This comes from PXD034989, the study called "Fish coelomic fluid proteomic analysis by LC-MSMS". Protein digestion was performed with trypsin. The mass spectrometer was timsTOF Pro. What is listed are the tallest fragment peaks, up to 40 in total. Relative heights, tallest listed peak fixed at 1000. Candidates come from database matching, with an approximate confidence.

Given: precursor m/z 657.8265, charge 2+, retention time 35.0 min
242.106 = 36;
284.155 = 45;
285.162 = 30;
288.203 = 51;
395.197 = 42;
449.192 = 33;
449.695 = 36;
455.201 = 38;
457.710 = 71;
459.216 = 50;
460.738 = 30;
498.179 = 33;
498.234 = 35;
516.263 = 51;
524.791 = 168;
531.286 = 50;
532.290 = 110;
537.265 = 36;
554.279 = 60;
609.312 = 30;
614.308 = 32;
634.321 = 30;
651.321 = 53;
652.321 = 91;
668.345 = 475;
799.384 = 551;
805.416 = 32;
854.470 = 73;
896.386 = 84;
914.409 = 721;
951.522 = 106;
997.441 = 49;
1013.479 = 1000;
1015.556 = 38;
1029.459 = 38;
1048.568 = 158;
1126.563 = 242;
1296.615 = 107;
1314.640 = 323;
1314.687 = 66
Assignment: STIVDMHNELR [99%]
Formula: C54H91N17O19S
Precursor error: -1.0 ppm
Bond coverage: 8 of 10
Precursor neutral mass: 1313.638 Da
Peak annotations: y2 288.203; y4 531.286; y5 668.345; y6 799.384; y7 914.409; y7^2 457.710; y8 1013.479; y9 1126.563; y10^2 614.308; b5 516.263; y5-NH3 651.321; y7-NH3^2 449.192; y8-H2O^2 498.234; parent 1314.640; y7-NH3^2 M+1 449.695